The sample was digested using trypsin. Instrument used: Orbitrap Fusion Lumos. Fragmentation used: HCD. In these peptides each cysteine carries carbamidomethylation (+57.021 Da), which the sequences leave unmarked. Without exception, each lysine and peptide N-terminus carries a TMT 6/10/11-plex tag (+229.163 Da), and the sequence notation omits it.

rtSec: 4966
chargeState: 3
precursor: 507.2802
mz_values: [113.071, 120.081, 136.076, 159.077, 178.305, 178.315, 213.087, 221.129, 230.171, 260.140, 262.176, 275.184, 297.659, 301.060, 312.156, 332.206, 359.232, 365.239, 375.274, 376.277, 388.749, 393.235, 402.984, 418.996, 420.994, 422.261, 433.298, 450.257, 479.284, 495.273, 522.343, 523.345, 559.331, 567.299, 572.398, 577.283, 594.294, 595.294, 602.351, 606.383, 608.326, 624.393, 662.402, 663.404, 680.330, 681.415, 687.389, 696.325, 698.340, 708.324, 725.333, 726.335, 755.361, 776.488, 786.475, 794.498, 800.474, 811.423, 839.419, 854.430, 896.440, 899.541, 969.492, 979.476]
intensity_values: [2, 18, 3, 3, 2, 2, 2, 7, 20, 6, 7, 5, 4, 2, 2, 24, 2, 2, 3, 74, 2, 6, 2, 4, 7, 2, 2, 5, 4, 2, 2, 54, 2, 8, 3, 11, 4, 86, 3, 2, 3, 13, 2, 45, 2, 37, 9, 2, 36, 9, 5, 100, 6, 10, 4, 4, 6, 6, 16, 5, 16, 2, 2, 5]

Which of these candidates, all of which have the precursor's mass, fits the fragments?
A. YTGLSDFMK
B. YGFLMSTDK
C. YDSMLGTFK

C.

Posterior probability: 99%
Interpreted peaks:
imm. F	120.081
imm. Y	136.076
internal GT	159.077
cleaved tag	230.171
y2++	262.176
y4-H2O++	332.206
a1	365.239
y1	376.277
y5-H2O++	388.749
b1	393.235
y2	523.345
a3	567.299
b3-H2O	577.283
b3	595.294
y3-H2O	606.383
y3	624.393
y4-H2O	663.404
y4	681.415
a4	698.340
b4-H2O	708.324
b4	726.335
y5-H2O	776.488
y5	794.498
a5	811.423
b5	839.419
b6	896.440
b7-H2O	979.476